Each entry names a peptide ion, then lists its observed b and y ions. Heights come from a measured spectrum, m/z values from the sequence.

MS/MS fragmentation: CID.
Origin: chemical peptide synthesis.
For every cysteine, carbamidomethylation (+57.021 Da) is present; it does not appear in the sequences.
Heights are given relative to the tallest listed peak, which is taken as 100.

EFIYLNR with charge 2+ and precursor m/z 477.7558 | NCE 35
175.119	5	y_1
277.118	11	b_2
283.158	1	y_4²⁺
289.162	63	y_2
339.700	20	y_5²⁺
390.202	7	b_3
402.246	84	y_3
413.235	1	y_6²⁺
553.266	2	b_4
565.309	100	y_4
666.350	1	b_5
678.393	18	y_5
780.393	1	b_6
825.462	1	y_6

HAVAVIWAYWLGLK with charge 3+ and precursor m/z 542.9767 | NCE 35
159.113	7	y_3²⁺
190.108	1	b_4²⁺
209.103	1	b_2
260.197	11	y_2
296.184	4	b_6²⁺
308.172	1	b_3
308.694	1	y_5²⁺
317.218	23	y_3
379.209	2	b_4
389.224	65	b_7²⁺
390.226	18	y_6²⁺
424.742	100	b_8²⁺
425.745	24	y_7²⁺
430.302	13	y_4
478.277	25	b_5
506.274	14	b_9²⁺
518.784	50	y_8²⁺
575.326	7	y_9²⁺
591.361	69	b_6
599.314	24	b_10²⁺
616.382	30	y_5
624.861	1	y_10²⁺
655.856	47	b_11²⁺
660.379	3	y_11²⁺
684.367	43	b_12²⁺
709.913	2	y_12²⁺
740.909	37	b_13²⁺
745.432	1	y_13²⁺
777.441	15	b_7
779.445	82	y_6
848.478	18	b_8
850.482	33	y_7
1011.541	5	b_9
1036.562	10	y_8
1149.646	1	y_9
1197.620	1	b_10
1310.704	1	b_11
1367.726	1	b_12

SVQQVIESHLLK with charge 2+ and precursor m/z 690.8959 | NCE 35
260.197	4	y_2
315.166	5	b_3
373.281	6	y_3
420.253	1	y_7²⁺
443.225	9	b_4
469.787	1	y_8²⁺
504.759	3	b_9²⁺
510.340	13	y_4
533.816	2	y_9²⁺
542.293	23	b_5
561.301	1	b_10²⁺
597.372	52	y_5
597.846	52	y_10²⁺
617.843	1	b_11²⁺
647.380	4	y_11²⁺
655.377	7	b_6
726.414	40	y_6
784.420	5	b_7
839.499	100	y_7
871.452	3	b_8
938.567	41	y_8
1008.511	7	b_9
1066.625	31	y_9
1121.595	13	b_10
1194.684	9	y_10
1234.679	22	b_11

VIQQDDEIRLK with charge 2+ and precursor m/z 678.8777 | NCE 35
213.160	13	b_2
260.197	11	y_2
329.716	4	y_5²⁺
341.218	22	b_3
387.229	6	y_6²⁺
416.298	55	y_3
469.277	20	b_4
508.772	10	y_8²⁺
529.382	55	y_4
549.283	23	b_9²⁺
572.801	100	y_9²⁺
584.304	47	b_5
605.825	13	b_10²⁺
629.344	95	y_10²⁺
658.425	80	y_5
699.331	22	b_6
773.452	85	y_6
828.373	16	b_7
888.479	79	y_7
941.457	6	b_8
1016.537	86	y_8
1097.559	22	b_9
1144.596	39	y_9
1210.643	19	b_10

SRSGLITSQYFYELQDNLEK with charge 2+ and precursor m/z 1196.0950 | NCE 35
388.194	1	b_4
389.239	5	y_3
501.278	10	b_5
503.282	47	y_4
547.285	1	b_10²⁺
614.362	24	b_6
618.309	18	y_5
620.820	1	b_11²⁺
702.351	2	b_12²⁺
715.410	17	b_7
731.348	4	y_11²⁺
746.368	17	y_6
766.873	1	b_13²⁺
802.442	14	b_8
823.415	2	b_14²⁺
838.894	1	y_13²⁺
859.452	43	y_7
887.444	4	b_15²⁺
889.418	1	y_14²⁺
930.500	38	b_9
988.495	30	y_8
1001.979	7	b_17²⁺
1002.502	7	y_16²⁺
1074.528	1	y_18²⁺
1093.564	49	b_10
1151.558	42	y_9
1152.579	17	y_19²⁺
1240.632	62	b_11
1298.626	33	y_10
1403.695	61	b_12
1461.690	23	y_11
1532.738	100	b_13
1589.748	6	y_12
1645.822	63	b_14
1676.780	17	y_13
1773.881	35	b_15
1777.828	19	y_14
1888.908	86	b_16
1890.912	17	y_15

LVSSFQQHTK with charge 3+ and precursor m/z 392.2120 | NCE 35
147.113	1	y_1
193.113	1	y_3²⁺
213.160	13	b_2
248.160	1	y_2
257.143	1	y_4²⁺
300.192	1	b_3
321.172	1	y_5²⁺
385.219	1	y_3
387.224	1	b_4
438.222	2	y_7²⁺
464.238	1	b_8²⁺
481.738	100	y_8²⁺
513.278	1	y_4
531.272	8	y_9²⁺
534.292	1	b_5
641.337	1	y_5
662.351	1	b_6
788.405	1	y_6
790.409	1	b_7
875.437	1	y_7

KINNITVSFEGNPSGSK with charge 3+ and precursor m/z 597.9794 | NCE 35
178.618	1	b_3²⁺
234.145	1	y_2
238.129	1	y_5²⁺
242.186	1	b_2
291.166	4	y_3
292.182	1	b_5²⁺
295.151	1	y_6²⁺
323.661	1	y_7²⁺
342.706	3	b_6²⁺
356.229	1	b_3
378.198	2	y_4
388.183	4	y_8²⁺
392.240	3	b_7²⁺
435.756	11	b_8²⁺
461.717	23	y_9²⁺
470.272	2	b_4
475.251	33	y_5
505.233	23	y_10²⁺
509.290	5	b_9²⁺
554.767	5	y_11²⁺
573.811	58	b_10²⁺
583.356	18	b_5
589.294	22	y_6
602.322	1	b_11²⁺
646.315	100	y_7
659.344	30	b_12²⁺
684.404	9	b_6
707.870	2	b_13²⁺
751.386	9	b_14²⁺
775.358	45	y_8
779.897	2	b_15²⁺
783.472	33	b_7
823.413	6	b_16²⁺
832.418	1	y_16²⁺
870.504	16	b_8
922.427	12	y_9
1009.458	11	y_10
1017.573	6	b_9
1108.527	1	y_11
1146.615	1	b_10
1203.637	1	b_11
1209.575	1	y_12
1317.680	1	b_12

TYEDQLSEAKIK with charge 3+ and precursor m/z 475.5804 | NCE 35
147.113	1	y_1
230.168	1	y_4²⁺
260.197	1	y_2
265.118	14	b_2
294.689	1	y_5²⁺
338.205	4	y_6²⁺
388.292	1	y_3
394.161	1	b_3
394.747	2	y_7²⁺
458.777	5	y_8²⁺
459.329	3	y_4
509.188	1	b_4
516.290	7	y_9²⁺
580.812	100	y_10²⁺
583.272	1	b_10²⁺
588.372	2	y_5
637.246	3	b_5
639.814	1	b_11²⁺
662.343	21	y_11²⁺
675.404	5	y_6
750.330	1	b_6
788.488	1	y_7
837.362	1	b_7
916.546	1	y_8
966.405	1	b_8
1037.442	1	b_9
1165.537	1	b_10

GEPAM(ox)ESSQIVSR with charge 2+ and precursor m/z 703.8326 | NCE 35
262.151	2	y_2
284.124	1	b_3
345.201	1	y_6²⁺
355.161	1	b_4
361.219	2	y_3
453.238	1	y_8²⁺
474.303	3	y_4
502.197	2	b_5
526.756	1	y_9²⁺
562.274	1	y_10²⁺
602.362	2	y_5
610.801	100	y_11²⁺
631.239	3	b_6
675.322	1	y_12²⁺
689.394	4	y_6
718.271	1	b_7
776.426	4	y_7
805.303	1	b_8
905.469	3	y_8
933.362	2	b_9
1046.446	3	b_10
1052.504	2	y_9
1123.541	1	y_10
1145.514	3	b_11
1220.594	1	y_11
1232.546	1	b_12

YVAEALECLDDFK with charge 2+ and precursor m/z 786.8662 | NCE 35
263.139	15	b_2
294.181	15	y_2
334.176	10	b_3
399.179	1	y_6²⁺
409.208	18	y_3
463.219	12	b_4
520.242	1	y_8²⁺
524.235	37	y_4
534.256	17	b_5
555.760	3	y_9²⁺
620.282	3	y_10²⁺
637.319	17	y_5
647.340	44	b_6
655.800	21	y_11²⁺
705.334	2	y_12²⁺
776.383	34	b_7
797.350	59	y_6
926.392	100	y_7
936.413	10	b_8
1039.476	72	y_8
1049.497	26	b_9
1110.514	62	y_9
1164.524	26	b_10
1239.556	28	y_10
1279.551	17	b_11
1310.593	69	y_11
1409.662	2	y_12
1426.620	15	b_12

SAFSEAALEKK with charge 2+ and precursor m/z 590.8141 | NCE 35
275.208	20	y_2
306.145	6	b_3
330.208	1	y_6²⁺
393.177	3	b_4
394.729	1	y_7²⁺
404.250	6	y_3
438.245	7	y_8²⁺
511.779	100	y_9²⁺
517.334	10	y_4
522.219	2	b_5
547.298	9	y_10²⁺
659.409	32	y_6
664.294	5	b_7
777.378	5	b_8
788.451	20	y_7
875.483	51	y_8
906.420	11	b_9
1022.552	19	y_9
1034.515	2	b_10
1093.589	1	y_10

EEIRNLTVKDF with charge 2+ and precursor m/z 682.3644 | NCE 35
259.092	1	b_2
281.113	4	y_2
305.166	1	y_5²⁺
321.664	1	b_5²⁺
372.177	1	b_3
409.208	23	y_3
428.730	1	b_7²⁺
478.264	1	b_8²⁺
496.780	2	y_8²⁺
508.277	9	y_4
528.278	3	b_4
542.311	2	b_9²⁺
553.322	17	y_9²⁺
599.825	100	b_10²⁺
609.324	22	y_5
617.843	9	y_10²⁺
642.321	3	b_5
722.408	2	y_6
755.405	9	b_6
836.451	2	y_7
856.452	17	b_7
955.521	61	b_8
992.552	1	y_8
1083.616	7	b_9
1105.636	1	y_9
1198.643	1	b_10
1234.679	1	y_10

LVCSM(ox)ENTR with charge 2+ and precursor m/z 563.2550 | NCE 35
175.119	2	y_1
213.160	7	b_2
260.130	1	y_4²⁺
276.167	4	y_2
333.647	1	y_5²⁺
373.190	9	b_3
390.210	2	y_3
457.179	100	y_7²⁺
460.222	1	b_4
506.713	9	y_8²⁺
519.252	7	y_4
607.258	2	b_5
666.288	5	y_5
736.300	1	b_6
753.320	15	y_6
850.343	2	b_7
913.350	30	y_7
951.391	3	b_8
1012.419	1	y_8